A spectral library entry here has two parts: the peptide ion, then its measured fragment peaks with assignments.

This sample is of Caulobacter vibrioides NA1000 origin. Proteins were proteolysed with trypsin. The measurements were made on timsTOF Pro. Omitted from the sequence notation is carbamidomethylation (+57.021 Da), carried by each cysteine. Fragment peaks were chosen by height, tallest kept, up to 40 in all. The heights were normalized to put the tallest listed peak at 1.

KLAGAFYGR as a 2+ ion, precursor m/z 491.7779
984.577  0.043
982.549  0.229 [parent]
864.434  0.049
854.453  0.406 [y8]
819.416  0.028
783.419  0.018
772.482  0.020
764.360  0.020
764.344  0.033
741.367  1.000 [y7]
670.330  0.352 [y6]
659.410  0.022
613.312  0.133 [y5]
545.282  0.016
542.281  0.080 [y4]
526.246  0.021
511.244  0.019
483.253  0.028
460.253  0.020
442.269  0.033
441.278  0.024 [b5]
433.226  0.038
432.268  0.024
424.253  0.016 [b5-NH3]
413.284  0.032 [a5]
408.098  0.018
407.244  0.018
395.200  0.018 [y3]
382.677  0.028
378.174  0.041 [y3-NH3]
377.193  0.028 [y3-H2O]
347.173  0.035 [int(AGAF)]
339.161  0.019
323.165  0.016
319.172  0.017
319.158  0.017
313.218  0.035 [b3]
303.145  0.017
241.198  0.019
225.160  0.017 [b2-NH3]
Chance of being right: 99%